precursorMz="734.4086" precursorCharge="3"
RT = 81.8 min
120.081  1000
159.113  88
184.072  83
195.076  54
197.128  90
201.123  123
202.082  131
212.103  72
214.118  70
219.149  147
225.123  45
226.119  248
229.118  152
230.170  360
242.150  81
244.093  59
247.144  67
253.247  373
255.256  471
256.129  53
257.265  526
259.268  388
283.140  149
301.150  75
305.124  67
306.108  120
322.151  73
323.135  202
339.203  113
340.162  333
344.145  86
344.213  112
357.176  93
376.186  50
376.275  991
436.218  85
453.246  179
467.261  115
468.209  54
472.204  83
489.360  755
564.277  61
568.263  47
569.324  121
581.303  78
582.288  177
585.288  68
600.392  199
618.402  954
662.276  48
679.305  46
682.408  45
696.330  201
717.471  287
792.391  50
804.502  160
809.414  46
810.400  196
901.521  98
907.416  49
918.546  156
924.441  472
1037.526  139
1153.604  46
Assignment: NPQLQDLDIFVNSVEIK[TMT6plex]
Conf.: almost certain
Modifications: a TMT 6/10/11-plex tag on K17
Formula: C96[13C]4H162N23[15N]O31
Theoretical neutral mass: 2200.1942 Da
Precursor mass error: +4.4 ppm
Intensity explained: 76%
Bond coverage: 14 of 16
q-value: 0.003
Peak annotations: 120.081 [immonium F]; 184.072 [NS-H2O internal]; 195.076 [b2-NH3]; 201.123 [DL-CO internal]; 202.082 [NS internal]; 212.103 [b2]; 214.118 [VN internal]; 219.149 [FV-CO internal]; 226.119 [PQ internal]; 229.118 [DL internal]; 230.170 [intact tag]; 242.150 [QL internal]; 244.093 [QD internal]; 247.144 [FV internal]; 283.140 [VNS-H2O internal]; 301.150 [VNS internal]; 322.151 [b3-H2O]; 323.135 [b3-NH3]; 339.203 [PQL internal]; 340.162 [b3]; 344.145 [DLD internal]; 357.176 [LQD internal]; 376.186 [DIF internal]; 376.275 [y1]; 436.218 [b4-NH3]; 453.246 [b4]; 467.261 [PQLQ internal]; 472.204 [QDLD internal]; 489.360 [y2]; 564.277 [b5-NH3]; 581.303 [b5]; 582.288 [PQLQD internal]; 600.392 [y3-H2O]; 618.402 [y3]; 679.305 [b6-NH3]; 696.330 [b6]; 717.471 [y4]; 792.391 [b7-NH3]; 804.502 [y5]; 809.414 [b7]; 901.521 [y6-NH3]; 907.416 [b8-NH3]; 918.546 [y6]; 924.441 [b8]; 1037.526 [b9]

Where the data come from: Organism: Lathyrus oleraceus subsp. oleraceus. The digestion used trypsin. Spectrometer: Q Exactive.